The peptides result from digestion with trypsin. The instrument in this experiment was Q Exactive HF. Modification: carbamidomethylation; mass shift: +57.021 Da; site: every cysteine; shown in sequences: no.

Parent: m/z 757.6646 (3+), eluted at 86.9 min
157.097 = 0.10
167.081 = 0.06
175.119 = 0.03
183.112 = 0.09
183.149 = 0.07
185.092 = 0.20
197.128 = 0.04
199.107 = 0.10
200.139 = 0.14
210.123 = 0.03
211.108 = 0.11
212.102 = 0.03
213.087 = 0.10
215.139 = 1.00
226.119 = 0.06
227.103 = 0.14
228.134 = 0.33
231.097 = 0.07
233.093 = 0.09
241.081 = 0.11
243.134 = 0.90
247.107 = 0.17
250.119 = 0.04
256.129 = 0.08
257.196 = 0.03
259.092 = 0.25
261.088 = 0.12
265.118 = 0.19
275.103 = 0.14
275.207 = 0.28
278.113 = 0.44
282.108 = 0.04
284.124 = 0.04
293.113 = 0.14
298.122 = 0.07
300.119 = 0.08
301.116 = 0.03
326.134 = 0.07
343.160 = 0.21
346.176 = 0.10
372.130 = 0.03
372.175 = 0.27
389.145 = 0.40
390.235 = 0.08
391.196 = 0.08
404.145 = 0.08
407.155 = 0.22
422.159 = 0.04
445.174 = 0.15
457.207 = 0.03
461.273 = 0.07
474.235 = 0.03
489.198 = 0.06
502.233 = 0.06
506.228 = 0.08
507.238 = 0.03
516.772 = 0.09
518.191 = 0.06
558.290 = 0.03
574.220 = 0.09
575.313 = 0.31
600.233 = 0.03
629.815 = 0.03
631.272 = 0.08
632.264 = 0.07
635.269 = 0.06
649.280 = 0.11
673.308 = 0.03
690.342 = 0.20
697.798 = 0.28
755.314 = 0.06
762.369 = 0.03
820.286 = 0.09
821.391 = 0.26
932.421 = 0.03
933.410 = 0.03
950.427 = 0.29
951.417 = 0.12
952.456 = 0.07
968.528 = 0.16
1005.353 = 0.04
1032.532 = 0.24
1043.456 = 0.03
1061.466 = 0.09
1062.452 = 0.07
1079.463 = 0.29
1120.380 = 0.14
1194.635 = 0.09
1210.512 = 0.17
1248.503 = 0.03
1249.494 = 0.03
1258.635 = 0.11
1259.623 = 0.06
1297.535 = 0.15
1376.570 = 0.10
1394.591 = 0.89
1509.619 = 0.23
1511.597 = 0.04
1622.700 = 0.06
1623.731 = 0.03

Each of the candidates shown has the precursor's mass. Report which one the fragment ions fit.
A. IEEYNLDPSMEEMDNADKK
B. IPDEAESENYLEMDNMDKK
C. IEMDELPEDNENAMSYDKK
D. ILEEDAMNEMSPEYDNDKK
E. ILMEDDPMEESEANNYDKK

The peptide is IEEYNLDPSMEEMDNADKK (A). Compare the matched b and y ions: 20 for A, 3 for B, 5 for C, 3 for D and 4 for E.

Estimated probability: 99%
Interpreted peaks:
157.10 int(PS-CO)
167.08 int(PS-H2O)
185.09 int(PS)
200.14 int(NL-CO)
213.09 int(DP)
215.14 a2
228.13 int(NL)
231.10 int(EE-CO)
241.08 int(EE-H2O)
243.13 b2
250.12 int(YN-CO)
257.20 y2-H2O
259.09 int(EE)
261.09 int(ME)
265.12 int(EY-CO)
275.10 int(EY-H2O)
275.21 y2
278.11 int(YN)
282.11 int(DPS-H2O)
293.11 int(EY)
300.12 int(DPS)
301.12 int(DNA)
343.16 int(NLD)
372.18 b3
389.15 int(EYN-H2O)
390.24 y3
391.20 int(YNL)
407.16 int(EYN)
445.17 int(PSME)
461.27 y4
558.29 y5-NH3
574.22 int(PSMEE)
575.31 y5
631.27 b5-H2O
632.26 b5-NH3
649.28 b5
673.31 y6-NH3
690.34 y6
697.80 y12 2+
755.31 y13 2+
762.37 b6
821.39 y7
932.42 y8-H2O
933.41 y8-NH3
950.43 y8
1043.46 b9-H2O
1061.47 b9
1062.45 y9-NH3
1079.46 y9
1210.51 y10
1297.54 y11
1376.57 y12-H2O
1394.59 y12
1509.62 y13
1622.70 y14